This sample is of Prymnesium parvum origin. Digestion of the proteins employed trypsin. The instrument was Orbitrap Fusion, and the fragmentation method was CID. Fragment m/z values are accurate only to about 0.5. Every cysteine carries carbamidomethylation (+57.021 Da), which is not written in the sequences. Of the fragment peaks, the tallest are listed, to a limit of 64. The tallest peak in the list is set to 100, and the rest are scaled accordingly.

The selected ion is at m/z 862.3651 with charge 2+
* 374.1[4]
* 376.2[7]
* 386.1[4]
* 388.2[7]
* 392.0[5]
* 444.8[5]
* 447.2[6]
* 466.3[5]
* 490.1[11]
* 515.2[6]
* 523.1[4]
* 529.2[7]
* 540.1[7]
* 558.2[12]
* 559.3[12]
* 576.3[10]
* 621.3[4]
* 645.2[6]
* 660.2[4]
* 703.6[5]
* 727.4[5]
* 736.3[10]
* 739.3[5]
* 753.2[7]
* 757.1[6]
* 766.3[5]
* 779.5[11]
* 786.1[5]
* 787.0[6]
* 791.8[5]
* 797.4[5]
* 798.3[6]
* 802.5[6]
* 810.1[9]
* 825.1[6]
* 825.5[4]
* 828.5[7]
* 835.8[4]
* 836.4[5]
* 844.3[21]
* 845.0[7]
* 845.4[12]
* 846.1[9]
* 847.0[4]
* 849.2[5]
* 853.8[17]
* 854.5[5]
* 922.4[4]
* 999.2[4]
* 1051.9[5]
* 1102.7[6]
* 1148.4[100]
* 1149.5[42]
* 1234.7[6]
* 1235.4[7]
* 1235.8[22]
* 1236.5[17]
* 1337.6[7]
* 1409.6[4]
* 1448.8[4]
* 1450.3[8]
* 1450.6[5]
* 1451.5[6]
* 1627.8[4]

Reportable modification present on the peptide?
No, none to report.

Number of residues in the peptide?
It has 16 residues.

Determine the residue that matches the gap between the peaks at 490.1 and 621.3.
Taking the difference yields 131.2, in agreement with methionine (M), residue mass 131.0.

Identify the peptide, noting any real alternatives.
TTANTSPEGEDMDVEK 0.99

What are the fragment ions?
490.1 (y4); 621.3 (y5); 736.3 (y6); 922.4 (y8); 1148.4 (y10); 1235.8 (y11); 1450.6 (y13); 388.2 (b4); 576.3 (b6); 802.5 (b8); 558.2 (b6-H2O); 559.3 (b6-NH3); 645.2 (a7); 1149.5 (y10 isotope)